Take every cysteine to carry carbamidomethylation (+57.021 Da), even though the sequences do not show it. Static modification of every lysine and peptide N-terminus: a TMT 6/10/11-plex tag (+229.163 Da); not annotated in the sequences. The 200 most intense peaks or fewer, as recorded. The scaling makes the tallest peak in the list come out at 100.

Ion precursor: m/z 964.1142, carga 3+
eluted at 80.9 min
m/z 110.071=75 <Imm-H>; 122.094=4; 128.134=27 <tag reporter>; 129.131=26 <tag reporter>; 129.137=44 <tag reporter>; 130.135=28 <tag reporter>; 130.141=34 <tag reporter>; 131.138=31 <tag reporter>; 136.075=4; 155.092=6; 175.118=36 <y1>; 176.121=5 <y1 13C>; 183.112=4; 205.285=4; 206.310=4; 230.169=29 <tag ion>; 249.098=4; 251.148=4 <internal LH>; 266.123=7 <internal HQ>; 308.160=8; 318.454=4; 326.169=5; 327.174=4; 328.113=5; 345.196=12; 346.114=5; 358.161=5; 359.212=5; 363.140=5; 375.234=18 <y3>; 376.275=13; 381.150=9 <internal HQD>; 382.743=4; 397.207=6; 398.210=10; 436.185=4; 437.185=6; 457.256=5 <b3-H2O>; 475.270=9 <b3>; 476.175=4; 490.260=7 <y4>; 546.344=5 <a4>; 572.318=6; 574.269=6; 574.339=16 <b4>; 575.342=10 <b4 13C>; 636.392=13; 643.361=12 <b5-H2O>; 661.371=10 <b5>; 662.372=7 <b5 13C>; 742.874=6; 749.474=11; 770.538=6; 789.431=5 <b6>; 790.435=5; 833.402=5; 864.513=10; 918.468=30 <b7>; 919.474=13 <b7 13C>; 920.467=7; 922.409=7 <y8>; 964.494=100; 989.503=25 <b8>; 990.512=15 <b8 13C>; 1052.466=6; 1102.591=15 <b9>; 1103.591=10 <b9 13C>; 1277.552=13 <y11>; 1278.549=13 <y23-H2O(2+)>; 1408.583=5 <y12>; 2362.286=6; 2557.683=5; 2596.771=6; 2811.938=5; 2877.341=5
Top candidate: SGTVSQEALHQDMPEESSEEDSLR, probability 0.99
Elemental formula: C114[13C]4H189N32[15N]O49S
Bond coverage: 13 of 23
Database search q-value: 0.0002
Protein's organism: Homo sapiens
Residues whose order the peaks leave open: S1-T3, H10-D12, P14-E16, S17-E20, S22-L23

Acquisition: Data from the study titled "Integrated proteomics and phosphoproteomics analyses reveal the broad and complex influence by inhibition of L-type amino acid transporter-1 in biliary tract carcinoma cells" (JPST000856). The material is from Homo sapiens. Proteins were digested with trypsin. Mass spectrometer used: Q Exactive.